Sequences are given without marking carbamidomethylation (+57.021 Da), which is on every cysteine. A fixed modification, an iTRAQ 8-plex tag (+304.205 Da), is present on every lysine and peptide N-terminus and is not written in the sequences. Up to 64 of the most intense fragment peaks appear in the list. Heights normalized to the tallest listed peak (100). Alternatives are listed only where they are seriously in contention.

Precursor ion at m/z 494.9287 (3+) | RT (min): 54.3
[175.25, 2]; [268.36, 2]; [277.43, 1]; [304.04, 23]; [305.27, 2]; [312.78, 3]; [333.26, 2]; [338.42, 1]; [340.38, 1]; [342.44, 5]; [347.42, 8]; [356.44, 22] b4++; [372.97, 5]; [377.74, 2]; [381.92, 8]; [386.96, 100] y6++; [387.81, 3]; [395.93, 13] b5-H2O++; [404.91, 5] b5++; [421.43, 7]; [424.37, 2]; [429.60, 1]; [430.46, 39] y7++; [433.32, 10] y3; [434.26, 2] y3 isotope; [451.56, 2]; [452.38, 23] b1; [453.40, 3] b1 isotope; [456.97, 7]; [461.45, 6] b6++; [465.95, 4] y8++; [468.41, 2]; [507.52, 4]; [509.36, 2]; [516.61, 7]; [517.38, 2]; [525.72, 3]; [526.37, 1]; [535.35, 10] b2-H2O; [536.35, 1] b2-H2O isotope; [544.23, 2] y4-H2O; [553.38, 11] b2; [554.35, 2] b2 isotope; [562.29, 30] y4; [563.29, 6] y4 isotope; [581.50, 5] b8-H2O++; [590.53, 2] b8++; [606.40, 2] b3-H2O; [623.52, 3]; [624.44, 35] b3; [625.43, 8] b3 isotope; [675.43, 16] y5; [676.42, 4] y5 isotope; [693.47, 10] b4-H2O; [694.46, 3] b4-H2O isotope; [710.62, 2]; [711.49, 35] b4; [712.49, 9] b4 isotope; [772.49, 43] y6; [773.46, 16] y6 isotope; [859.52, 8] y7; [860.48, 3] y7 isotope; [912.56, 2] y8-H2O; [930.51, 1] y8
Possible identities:
#1 FTASPLEEER, high, 99%
Elemental formula: C58[13C]7H103N16[15N]O22 | Monoisotopic mass: 1481.7669 Da | Explained intensity: 81% | Bond coverage: 8 of 9 | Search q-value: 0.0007 | Protein match: Biliverdin reductase A (Blvra, P46844) | Residues: 151-160 | Observed mass: 1481.764 Da | Order not shown by the fragments: E9-R10

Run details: Sample species: Rattus rattus. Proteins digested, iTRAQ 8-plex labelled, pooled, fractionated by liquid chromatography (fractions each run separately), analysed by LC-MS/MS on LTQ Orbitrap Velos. The sample: material: INS-1E insulinoma cells; strain: INS-1E. The proteins had been digested by trypsin. Acquisition: CID on LTQ Orbitrap Velos. The fragment scans are low resolution (about ±0.5 m/z).